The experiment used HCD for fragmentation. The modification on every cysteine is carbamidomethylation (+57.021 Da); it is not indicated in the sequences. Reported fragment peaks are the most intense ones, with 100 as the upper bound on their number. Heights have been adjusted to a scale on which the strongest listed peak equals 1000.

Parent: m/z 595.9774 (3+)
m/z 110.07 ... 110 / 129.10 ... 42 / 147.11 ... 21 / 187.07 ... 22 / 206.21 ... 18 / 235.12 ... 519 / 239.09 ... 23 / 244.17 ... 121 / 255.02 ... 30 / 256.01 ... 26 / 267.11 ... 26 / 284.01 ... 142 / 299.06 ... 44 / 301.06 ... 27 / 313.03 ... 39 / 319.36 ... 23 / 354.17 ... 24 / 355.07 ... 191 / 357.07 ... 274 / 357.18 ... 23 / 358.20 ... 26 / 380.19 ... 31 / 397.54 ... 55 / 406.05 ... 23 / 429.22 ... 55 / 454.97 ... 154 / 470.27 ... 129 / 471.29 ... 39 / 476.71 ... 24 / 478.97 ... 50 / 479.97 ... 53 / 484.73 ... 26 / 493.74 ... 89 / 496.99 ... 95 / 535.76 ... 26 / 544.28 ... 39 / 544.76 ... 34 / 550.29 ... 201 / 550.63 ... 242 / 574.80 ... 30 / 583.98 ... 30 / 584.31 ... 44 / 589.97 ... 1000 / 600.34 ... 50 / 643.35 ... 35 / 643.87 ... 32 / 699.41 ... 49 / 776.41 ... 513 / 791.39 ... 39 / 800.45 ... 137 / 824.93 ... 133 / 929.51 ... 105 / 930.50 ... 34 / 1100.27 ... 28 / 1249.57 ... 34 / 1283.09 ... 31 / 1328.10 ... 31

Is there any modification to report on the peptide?
No reportable modification.

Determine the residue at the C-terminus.
Lysine, i.e. K.

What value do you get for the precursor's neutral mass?
That works out to 1784.910 Da: (m/z − 1.00728) × 3.

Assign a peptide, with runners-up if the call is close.
- HPHEEKVETVEINPK (99%)

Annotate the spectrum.
147.11: y1; 244.17: y2; 358.20: y3; 471.29: y4; 600.34: y5; 699.41: y6; 800.45: y7; 929.51: y8; 643.35: y11²⁺; 776.41: y13²⁺; 824.93: y14²⁺; 550.29: y14³⁺; 235.12: b2; 429.22: b7²⁺; 493.74: b8²⁺; 129.10: y1-H2O; 354.17: b3-H2O; 484.73: b8-H2O²⁺; 535.76: b9-NH3²⁺; 589.97: prec-H2O³⁺; 267.11: HE internal; 110.07: H immonium; 550.63: y14³⁺ M+1